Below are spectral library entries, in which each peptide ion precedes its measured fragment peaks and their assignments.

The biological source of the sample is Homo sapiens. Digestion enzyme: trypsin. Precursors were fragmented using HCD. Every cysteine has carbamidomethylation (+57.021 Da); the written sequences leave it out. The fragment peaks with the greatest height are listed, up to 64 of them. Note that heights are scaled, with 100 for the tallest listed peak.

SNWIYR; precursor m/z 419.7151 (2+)
[110.07, 2],
[115.05, 5],
[120.07, 2],
[120.08, 31],
[129.10, 3],
[136.08, 3] <imm(Y)>,
[147.11, 2],
[149.02, 100],
[157.06, 13],
[157.10, 2],
[158.09, 2] <y1-NH3>,
[159.08, 1],
[159.09, 19] <imm(W)>,
[167.03, 6],
[172.21, 2],
[175.12, 12] <y1>,
[185.06, 10] <b2-NH3>,
[185.13, 3],
[202.08, 26] <b2>,
[220.98, 2],
[231.69, 2],
[268.82, 2],
[272.18, 2],
[283.14, 2],
[288.20, 3],
[291.52, 3],
[293.18, 3],
[321.16, 3] <y2-NH3>,
[338.18, 47] <y2>,
[371.13, 4] <b3-NH3>,
[388.16, 4] <b3>,
[416.30, 3],
[438.21, 4],
[451.27, 40] <y3>,
[456.23, 11],
[531.32, 3],
[637.35, 63] <y4>,
[716.42, 3]
Reliability: high, 90%

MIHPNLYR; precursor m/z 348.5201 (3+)
[110.07, 2],
[110.07, 40] <imm(H)>,
[120.08, 6],
[129.10, 2],
[130.09, 2],
[136.08, 3] <imm(Y)>,
[139.30, 2],
[149.02, 3],
[150.19, 1],
[158.09, 2] <y1-NH3>,
[166.06, 22],
[167.08, 3],
[168.08, 2],
[172.12, 3],
[175.12, 14] <y1>,
[184.11, 3] <int. PN-CO>,
[197.13, 3],
[212.10, 5] <int. PN>,
[217.14, 5] <a2>,
[223.16, 5] <int. IH-CO>,
[233.14, 4],
[234.12, 31],
[251.15, 56] <int. IH>,
[261.13, 3],
[284.01, 11],
[313.03, 3],
[316.18, 10],
[331.68, 6] <y5(2+)>,
[334.19, 24],
[338.18, 25] <y2>,
[364.18, 4] <b3-H2O>,
[382.19, 10] <b3>,
[451.27, 24] <y3>,
[461.25, 3],
[548.29, 10] <y4-NH3>,
[555.50, 2],
[565.31, 22] <y4>,
[593.28, 4] <b5>,
[645.34, 11] <y5-NH3>,
[662.36, 100] <y5>,
[744.79, 3]
Reliability: very high, 99%

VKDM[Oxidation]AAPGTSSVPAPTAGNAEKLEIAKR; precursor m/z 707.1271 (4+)
[129.10, 11],
[141.10, 17] <int. AP-CO>,
[155.08, 4] <int. PG>,
[159.11, 4],
[169.10, 14] <int. AP>,
[171.11, 5] <int. PT-CO>,
[175.12, 10] <y1>,
[199.11, 6] <int. PT>,
[228.13, 4],
[252.13, 5] <int. APT-H2O>,
[270.14, 4] <int. APT>,
[325.15, 6],
[374.25, 5] <y3>,
[394.17, 5],
[405.14, 4] <int. DM[Oxidation]AA>,
[412.22, 4],
[421.71, 3],
[436.23, 5],
[444.22, 13] <b9(2+)>,
[469.72, 4],
[478.73, 3] <b10-H2O(2+)>,
[487.33, 9] <y4>,
[499.95, 11] <y14(3+)>,
[500.28, 14] <y14(3+) M+1>,
[504.23, 7],
[511.25, 3],
[513.24, 11],
[533.24, 10],
[555.98, 3] <y16(3+)>,
[566.79, 4],
[568.31, 4] <b6-CH4SO>,
[614.85, 6] <y11(2+)>,
[616.38, 7] <y5>,
[632.31, 24] <b6>,
[641.29, 3],
[650.37, 12] <y12(2+)>,
[671.38, 5],
[689.39, 5],
[692.39, 3] <y13-NH3(2+)>,
[700.90, 8] <y13(2+)>,
[729.46, 7] <y6>,
[732.40, 5],
[740.42, 8] <y14-H2O(2+)>,
[740.91, 13] <y14-NH3(2+)>,
[749.42, 100] <y14(2+)>,
[769.38, 4],
[784.94, 18] <y15(2+)>,
[786.39, 5] <b8>,
[824.96, 6] <y16-NH3(2+)>,
[833.47, 73] <y16(2+)>,
[857.55, 9] <y7>,
[887.43, 5] <b9>,
[956.45, 5] <b10-H2O>,
[986.59, 8] <y8>,
[1043.48, 18] <b11-H2O>,
[1057.64, 6] <y9>,
[1061.49, 7] <b11>,
[1160.57, 4] <b12>,
[1171.69, 5] <y10>,
[1228.70, 12] <y11>,
[1299.73, 10] <y12>,
[1400.79, 5] <y13>,
[1401.79, 6] <y13 M+1>,
[1497.83, 8] <y14>
Reliability: very high, 99%

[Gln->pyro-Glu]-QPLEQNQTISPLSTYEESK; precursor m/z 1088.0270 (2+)
[175.12, 3],
[201.12, 3] <int. IS>,
[215.14, 5] <int. TI>,
[234.14, 12] <y2>,
[240.10, 5] <int. EQ-H2O>,
[243.11, 6] <int. QN>,
[243.13, 24] <int. LE>,
[258.11, 3] <int. EQ>,
[283.15, 4],
[294.18, 5] <a3>,
[345.18, 4] <y3-H2O>,
[353.18, 4] <int. LEQ-H2O>,
[363.19, 5] <y3>,
[371.19, 11] <int. LEQ>,
[437.18, 5],
[446.26, 16],
[451.22, 24] <b4>,
[468.25, 9] <int. PLEQ>,
[474.21, 4] <y4-H2O>,
[492.23, 16] <y4>,
[561.27, 5] <b5-H2O>,
[579.27, 22] <b5>,
[593.33, 8],
[636.82, 3],
[655.30, 15] <y5>,
[658.28, 3],
[675.31, 3] <b6-H2O>,
[676.29, 9] <b6-NH3>,
[691.34, 4],
[691.87, 4],
[693.32, 16] <b6>,
[700.37, 35],
[756.34, 16] <y6>,
[760.35, 5],
[804.35, 4] <b7-NH3>,
[821.38, 25] <b7>,
[831.38, 24],
[843.37, 21] <y7>,
[887.40, 13],
[896.94, 10],
[904.42, 29] <b8-H2O>,
[922.42, 12] <b8>,
[956.46, 4] <y8>,
[973.95, 4],
[1017.49, 5] <b9-H2O>,
[1018.51, 5] <b9-H2O M+1>,
[1021.51, 3],
[1026.46, 11],
[1031.62, 11],
[1035.51, 5] <b9>,
[1053.51, 51] <y9>,
[1122.55, 11] <b10>,
[1140.54, 100] <y10>,
[1253.63, 24] <y11>,
[1272.65, 5],
[1354.68, 20] <y12>,
[1380.69, 38],
[1399.74, 9],
[1465.72, 10] <y13-NH3>,
[1482.75, 4] <y13>,
[1483.72, 5],
[1493.78, 5],
[1596.78, 12] <y14>,
[1770.89, 4]
Reliability: very high, 99%